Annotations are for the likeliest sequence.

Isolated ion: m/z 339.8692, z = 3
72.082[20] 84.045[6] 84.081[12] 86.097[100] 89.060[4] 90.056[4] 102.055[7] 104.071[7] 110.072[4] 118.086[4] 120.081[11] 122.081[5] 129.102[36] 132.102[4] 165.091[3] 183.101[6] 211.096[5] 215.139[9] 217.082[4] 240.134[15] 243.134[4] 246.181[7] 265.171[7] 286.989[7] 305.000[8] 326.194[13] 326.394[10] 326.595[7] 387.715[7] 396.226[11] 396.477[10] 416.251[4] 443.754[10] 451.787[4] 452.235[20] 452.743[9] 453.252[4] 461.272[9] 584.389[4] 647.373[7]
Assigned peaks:
118.086,y(1) +V
246.181,y(2) +K
461.272,y(4) +SQ
647.373,y(6) +SV
243.134,b(2) +LE
443.754,y(8)-18(2+)
215.139,a(2)
72.082,imm. V
84.045,imm. E-18
84.081,imm. K-17
86.097,imm. L/I
102.055,imm. E
Candidates, best first:
1. LEKSVSQKV	99%
Modifications: none; Molecular formula: C44H80N12O15; Precursor mass error: -0.8 ppm; Explained intensity: 45%; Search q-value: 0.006; Protein match: SNW domain-containing protein 1 (SNW1, Q13573); Species: Homo sapiens; Neutral mass: 1016.586 Da; Residues whose order the peaks leave open: L1-E2, S4-V5, S6-Q7

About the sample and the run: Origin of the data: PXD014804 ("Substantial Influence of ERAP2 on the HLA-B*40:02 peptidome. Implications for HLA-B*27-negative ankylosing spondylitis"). The biological source of the sample is Homo sapiens. Sample conditions: strain: HMy2.C1R transfected with HLA-B*40:02; material: B lymphoblastoid cells; extract: HLA class I-bound peptides (W6/32 immunoaffinity, acid elution). Digestion protocol: none (no protease). Precursors were fragmented using HCD; instrument: Q Exactive.